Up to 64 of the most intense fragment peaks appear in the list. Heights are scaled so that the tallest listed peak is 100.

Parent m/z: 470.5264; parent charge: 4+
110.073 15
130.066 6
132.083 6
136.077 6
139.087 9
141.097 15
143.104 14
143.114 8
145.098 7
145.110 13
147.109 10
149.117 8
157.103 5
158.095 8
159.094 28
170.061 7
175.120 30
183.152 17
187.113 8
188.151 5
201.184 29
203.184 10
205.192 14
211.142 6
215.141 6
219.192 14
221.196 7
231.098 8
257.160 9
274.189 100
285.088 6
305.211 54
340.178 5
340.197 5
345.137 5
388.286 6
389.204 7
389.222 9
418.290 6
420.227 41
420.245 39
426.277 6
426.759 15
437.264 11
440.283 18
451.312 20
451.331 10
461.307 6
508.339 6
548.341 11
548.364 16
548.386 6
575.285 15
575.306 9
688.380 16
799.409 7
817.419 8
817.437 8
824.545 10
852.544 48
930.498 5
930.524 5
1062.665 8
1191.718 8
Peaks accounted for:
* 158.095 = y1-17
* 159.094 = imm(W)
* 175.120 = y1
* 257.160 = y2-17
* 274.189 = y2
* 305.211 = tag ion
* 389.222 = y3
* 420.245 = b1
* 575.285 = y4
* 688.380 = y5
* 799.409 = y6-18
* 817.419 = y6
* 824.545 = a2
* 852.544 = b2
* 930.498 = y7
* 1062.665 = b4
* 1191.718 = b5
Candidates: {"[+304.2054]-DK[+304.2054]PLELWDVR": "near certain"}
Formula: C72[13C]14H139N21[15N]2O23 | Mass error: -3.2 ppm | Cleavages seen: 9 of 9 | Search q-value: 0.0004 | Species: Felis catus | Stretches of unproven order: none

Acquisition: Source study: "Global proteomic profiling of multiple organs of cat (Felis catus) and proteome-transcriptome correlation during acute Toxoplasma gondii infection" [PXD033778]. The specimen is from Felis catus. Recorded for this sample: time: 7 days post-infection. Protein cleavage by trypsin. Tandem mass spectra were obtained on TripleTOF 5600.